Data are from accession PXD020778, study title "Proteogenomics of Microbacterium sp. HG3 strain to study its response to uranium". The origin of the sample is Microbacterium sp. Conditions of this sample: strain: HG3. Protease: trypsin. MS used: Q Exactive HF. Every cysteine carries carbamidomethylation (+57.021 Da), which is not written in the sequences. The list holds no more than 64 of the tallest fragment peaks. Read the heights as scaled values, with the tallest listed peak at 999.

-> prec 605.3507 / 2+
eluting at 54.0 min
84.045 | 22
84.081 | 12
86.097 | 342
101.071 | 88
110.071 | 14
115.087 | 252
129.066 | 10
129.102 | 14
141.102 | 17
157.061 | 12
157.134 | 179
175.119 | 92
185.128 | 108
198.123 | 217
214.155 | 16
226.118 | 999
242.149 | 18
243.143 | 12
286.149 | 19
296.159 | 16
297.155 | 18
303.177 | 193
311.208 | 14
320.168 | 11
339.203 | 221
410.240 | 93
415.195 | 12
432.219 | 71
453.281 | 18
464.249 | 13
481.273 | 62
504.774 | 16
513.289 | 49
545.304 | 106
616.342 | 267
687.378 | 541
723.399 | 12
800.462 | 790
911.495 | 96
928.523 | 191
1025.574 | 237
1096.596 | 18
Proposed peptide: IAPQLAALEQR (prob. 99%)
Modified residues: none; Molecular formula: C53H92N16O16; Theoretical neutral mass: 1208.6877 Da; Precursor error: -0.7 ppm; Intensity explained: 92%; Residues whose order the peaks leave open: I1-A2
Assigned peaks:
- imm E-H2O, 84.045
- imm L/I, 86.097
- imm Q, 101.071
- a2, 157.134
- y1, 175.119
- b2, 185.128
- internal PQ-CO, 198.123
- internal QL-CO, 214.155
- internal PQ, 226.118
- internal QL, 242.149
- y2-NH3, 286.149
- internal APQ, 297.155
- y2, 303.177
- internal PQL, 339.203
- b4, 410.240
- y3-NH3, 415.195
- y3, 432.219
- internal PQLAA, 481.273
- y9-NH3²⁺, 504.774
- y9²⁺, 513.289
- y4, 545.304
- y5, 616.342
- y6, 687.378
- y7, 800.462
- y8-NH3, 911.495
- y8, 928.523
- y9, 1025.574